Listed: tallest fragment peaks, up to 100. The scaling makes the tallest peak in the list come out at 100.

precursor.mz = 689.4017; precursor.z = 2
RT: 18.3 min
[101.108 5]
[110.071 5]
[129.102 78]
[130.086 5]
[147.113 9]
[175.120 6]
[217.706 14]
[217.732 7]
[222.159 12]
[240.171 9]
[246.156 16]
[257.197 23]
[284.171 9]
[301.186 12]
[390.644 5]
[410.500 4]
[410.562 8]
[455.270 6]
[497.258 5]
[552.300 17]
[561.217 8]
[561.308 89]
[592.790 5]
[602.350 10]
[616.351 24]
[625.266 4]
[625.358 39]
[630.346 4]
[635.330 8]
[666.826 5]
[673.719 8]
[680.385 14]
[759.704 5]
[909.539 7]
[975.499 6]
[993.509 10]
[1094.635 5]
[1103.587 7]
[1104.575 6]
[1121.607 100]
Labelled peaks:
a1 101.108
Imm-H 110.071
y1-H2O 129.102
y1-NH3 130.086
y1 147.113
b2-NH3 240.171
b2 257.197
y2 284.171
y7^2+ 455.270
y9-H2O^2+ 552.300
y9^2+ 561.308
b10^2+ 616.351
y10^2+ 625.358
precursor-H2O^2+ 680.385
y7 909.539
b9 1094.635
y9-H2O 1103.587
y9-NH3 1104.575
y9 1121.607
Ranking:
- KKPDELRNLHK, 99%
Theoretical neutral mass: 1376.7888 Da | Error: +0.0 ppm | Explained intensity: 74% | Stretches of unproven order: P3-D4, E5-L9

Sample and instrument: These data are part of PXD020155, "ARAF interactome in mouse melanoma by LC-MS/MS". The sample was prepared from Mus musculus. Sample details: strain: NRAS-mutated mouse melanoma cells; material: cultured melanoma cells; medium: HAM F-12 with 10% fetal bovine serum; extract: anti-ARAF immunoprecipitation, on-bead tryptic digest. Enzyme: trypsin. Acquisition: HCD on Q Exactive HF-X.